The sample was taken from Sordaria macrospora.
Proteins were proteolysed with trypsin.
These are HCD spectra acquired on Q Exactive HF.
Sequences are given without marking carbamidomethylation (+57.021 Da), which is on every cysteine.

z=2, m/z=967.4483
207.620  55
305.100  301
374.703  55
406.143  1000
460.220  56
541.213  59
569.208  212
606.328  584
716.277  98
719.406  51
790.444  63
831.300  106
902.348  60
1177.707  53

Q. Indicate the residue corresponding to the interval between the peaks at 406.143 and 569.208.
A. Gap 163.065: tyrosine (Y), residue mass 163.063.

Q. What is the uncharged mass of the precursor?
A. 1932.882 Da, the result of (m/z minus 1.00728) times 2.

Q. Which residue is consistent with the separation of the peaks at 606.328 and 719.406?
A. The observed gap, 113.078, agrees with the residue mass of leucine or isoleucine (L/I), 113.084.

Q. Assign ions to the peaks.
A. 606.328 is y5 | 719.406 is y6 | 790.444 is y7 | 406.143 is b3 | 569.208 is b4 | 716.277 is b5 | 831.300 is b6 | 902.348 is b7 | 541.213 is a4 | 460.220 is int. PTNF

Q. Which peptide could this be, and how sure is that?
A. [Gln->pyro-Glu]-QFM[Oxidation]YFDALEALPTNFK (probable, 90%)